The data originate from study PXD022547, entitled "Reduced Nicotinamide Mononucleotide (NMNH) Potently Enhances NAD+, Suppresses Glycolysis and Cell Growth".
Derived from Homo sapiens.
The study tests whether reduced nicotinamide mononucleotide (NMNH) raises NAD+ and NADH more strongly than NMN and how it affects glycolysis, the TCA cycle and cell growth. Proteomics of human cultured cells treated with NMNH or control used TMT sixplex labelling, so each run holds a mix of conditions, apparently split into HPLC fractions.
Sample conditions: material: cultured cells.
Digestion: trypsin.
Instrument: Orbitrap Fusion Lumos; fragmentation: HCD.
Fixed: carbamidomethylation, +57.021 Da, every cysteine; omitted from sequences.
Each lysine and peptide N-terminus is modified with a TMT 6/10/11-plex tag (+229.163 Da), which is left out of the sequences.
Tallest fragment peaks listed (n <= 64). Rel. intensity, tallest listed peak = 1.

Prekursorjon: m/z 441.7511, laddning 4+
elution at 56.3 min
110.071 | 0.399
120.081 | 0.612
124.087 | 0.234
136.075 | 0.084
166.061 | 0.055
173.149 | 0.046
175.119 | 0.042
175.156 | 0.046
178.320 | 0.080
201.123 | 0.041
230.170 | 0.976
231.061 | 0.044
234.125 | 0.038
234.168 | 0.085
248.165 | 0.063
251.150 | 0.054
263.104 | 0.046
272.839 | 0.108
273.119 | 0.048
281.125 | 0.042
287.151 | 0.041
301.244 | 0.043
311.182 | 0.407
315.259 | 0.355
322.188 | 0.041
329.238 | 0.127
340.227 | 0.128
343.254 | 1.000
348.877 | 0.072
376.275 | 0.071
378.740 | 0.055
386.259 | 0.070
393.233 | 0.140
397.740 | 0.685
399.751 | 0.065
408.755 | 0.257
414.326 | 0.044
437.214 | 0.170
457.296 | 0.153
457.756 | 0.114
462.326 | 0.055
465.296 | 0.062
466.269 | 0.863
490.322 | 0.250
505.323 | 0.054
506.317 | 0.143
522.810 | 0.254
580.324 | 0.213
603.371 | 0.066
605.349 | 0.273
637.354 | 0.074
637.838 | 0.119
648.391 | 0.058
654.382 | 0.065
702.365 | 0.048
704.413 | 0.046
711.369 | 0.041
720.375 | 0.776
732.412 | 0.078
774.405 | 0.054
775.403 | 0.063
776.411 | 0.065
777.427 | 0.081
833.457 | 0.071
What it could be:
  LFN(+0.98)DIHKFRD: 0.99
Mods: deamidation on N3
Molecular formula: C76[13C]8H128N18[15N]2O21
Precursor error: -1.1 ppm
Intensity explained: 72%
Cleavages seen: 7 of 9
From protein: CCN family member 1 (CCN1, O00622)
Precursor neutral mass: 1762.975 Da
Residues the ladder does not order: F8-D10
Labelled peaks:
110.071 imm H
120.081 imm F
230.170 tag ion
231.061 int N(+0.98)D
251.150 int IH
263.104 int FN(+0.98)
273.119 y2-NH3
311.182 y5³⁺
315.259 a1
343.254 b1
348.877 y6³⁺
397.740 y4²⁺
437.214 y3
457.756 y5-NH3²⁺
462.326 a2
466.269 y5²⁺
490.322 b2
522.810 y6²⁺
580.324 y7²⁺
605.349 b3
637.838 y8²⁺
702.365 b4-H2O
711.369 y9²⁺
720.375 b4
833.457 b5